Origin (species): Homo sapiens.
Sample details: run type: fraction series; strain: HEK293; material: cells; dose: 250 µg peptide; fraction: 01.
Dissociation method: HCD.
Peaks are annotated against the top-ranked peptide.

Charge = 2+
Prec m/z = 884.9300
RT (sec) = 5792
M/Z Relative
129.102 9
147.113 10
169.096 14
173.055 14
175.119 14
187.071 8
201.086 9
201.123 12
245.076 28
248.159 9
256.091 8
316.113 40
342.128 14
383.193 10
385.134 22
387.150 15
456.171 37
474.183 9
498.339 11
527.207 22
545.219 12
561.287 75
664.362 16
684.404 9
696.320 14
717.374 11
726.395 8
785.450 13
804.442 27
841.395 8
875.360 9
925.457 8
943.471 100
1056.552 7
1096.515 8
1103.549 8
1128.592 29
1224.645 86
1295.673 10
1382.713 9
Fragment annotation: 147.113 y1, 248.159 y2, 561.287 y5, 717.374 y7, 943.471 y9, 1056.552 y10, 1224.645 y12, 1295.673 y13, 1382.713 y14, 245.076 b2, 316.113 b3, 387.150 b4, 474.183 b5, 545.219 b6, 129.102 y1-H2O, 925.457 y9-H2O, 456.171 b5-H2O, 527.207 b6-H2O, 169.096 int. AP, 187.071 int. EG, 201.086 int. EA, 383.193 int. PEGV
Candidate peptides:
1. DEAASAPAIPEGVPTDTK: firm, 99%
Modifications: none | Formula: C75H121N19O30 | Monoisotopic mass: 1767.8527 Da | Share of listed intensity explained: 69% | Backbone bonds with an ion: 11 of 17 | From protein: Charged multivesicular body protein 5 (CHMP5, Q9NZZ3) | Residues: 184-201 | Organism: Homo sapiens | Precursor neutral mass: 1767.845 Da